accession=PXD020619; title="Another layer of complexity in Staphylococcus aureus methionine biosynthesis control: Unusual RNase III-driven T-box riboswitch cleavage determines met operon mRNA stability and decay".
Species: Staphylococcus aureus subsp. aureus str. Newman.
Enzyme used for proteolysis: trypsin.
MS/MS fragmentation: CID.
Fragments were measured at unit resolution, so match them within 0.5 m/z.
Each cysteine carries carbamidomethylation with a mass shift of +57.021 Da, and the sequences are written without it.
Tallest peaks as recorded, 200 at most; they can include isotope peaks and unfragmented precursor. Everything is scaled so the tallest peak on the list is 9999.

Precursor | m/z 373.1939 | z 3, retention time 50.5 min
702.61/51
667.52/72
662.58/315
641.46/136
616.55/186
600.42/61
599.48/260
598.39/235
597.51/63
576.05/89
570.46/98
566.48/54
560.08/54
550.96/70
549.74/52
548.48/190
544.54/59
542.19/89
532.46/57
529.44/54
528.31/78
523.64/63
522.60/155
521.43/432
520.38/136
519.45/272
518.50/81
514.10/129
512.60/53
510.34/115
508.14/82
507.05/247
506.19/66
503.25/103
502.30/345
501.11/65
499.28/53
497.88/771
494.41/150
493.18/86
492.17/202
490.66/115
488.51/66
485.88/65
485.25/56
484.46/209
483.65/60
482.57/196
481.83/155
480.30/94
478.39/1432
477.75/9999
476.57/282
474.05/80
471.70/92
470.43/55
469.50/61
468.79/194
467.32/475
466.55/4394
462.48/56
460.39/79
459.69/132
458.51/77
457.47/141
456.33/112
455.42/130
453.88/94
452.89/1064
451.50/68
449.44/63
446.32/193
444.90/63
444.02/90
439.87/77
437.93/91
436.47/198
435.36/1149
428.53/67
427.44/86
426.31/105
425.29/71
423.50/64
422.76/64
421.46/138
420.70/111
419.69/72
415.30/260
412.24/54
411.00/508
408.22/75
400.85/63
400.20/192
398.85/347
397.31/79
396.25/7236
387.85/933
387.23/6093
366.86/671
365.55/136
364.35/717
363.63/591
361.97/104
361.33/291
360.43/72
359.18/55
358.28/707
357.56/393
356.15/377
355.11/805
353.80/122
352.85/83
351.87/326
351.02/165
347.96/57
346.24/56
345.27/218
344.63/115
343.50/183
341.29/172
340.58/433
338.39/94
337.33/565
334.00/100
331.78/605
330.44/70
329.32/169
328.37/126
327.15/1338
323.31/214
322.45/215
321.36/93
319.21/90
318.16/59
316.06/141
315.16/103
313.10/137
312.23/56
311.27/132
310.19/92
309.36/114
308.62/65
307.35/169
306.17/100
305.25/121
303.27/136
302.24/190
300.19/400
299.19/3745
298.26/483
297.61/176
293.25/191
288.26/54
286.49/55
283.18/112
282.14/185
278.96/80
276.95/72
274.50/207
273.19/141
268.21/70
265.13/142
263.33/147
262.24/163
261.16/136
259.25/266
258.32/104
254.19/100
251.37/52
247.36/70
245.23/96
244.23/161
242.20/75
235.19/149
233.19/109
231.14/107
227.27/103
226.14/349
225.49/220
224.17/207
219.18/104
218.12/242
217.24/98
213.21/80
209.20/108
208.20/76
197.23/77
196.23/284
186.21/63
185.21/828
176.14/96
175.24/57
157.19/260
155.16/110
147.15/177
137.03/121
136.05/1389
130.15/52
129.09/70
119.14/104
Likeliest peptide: YYENIHIR(+10.01)
Certainty: secure
Next best: none
Modifications: a heavy SILAC label on R8
Calculated monoisotopic mass: 1116.5592 Da
Precursor error: +0.6 ppm
Cleavages seen: 6 of 7
From protein: Rhamnogalacturonase A/B/Epimerase-like pectate lyase domain-containing protein (NWMN_1855, A0A0H3KHK9)
Location: 224-231
Precursor neutral mass: 1116.560 Da
Residues whose order the peaks leave open: N4-I5
Peak labels: 477.75 -> y7²⁺; 396.25 -> y6²⁺; 387.23 -> y6-H2O²⁺; 299.19 -> a2; 136.05 -> immonium Y; 327.15 -> b2; 435.36 -> y3; 185.21 -> y1; 331.78 -> y5²⁺; 298.26 -> y2; 662.58 -> y5; 436.47 -> y3 iso1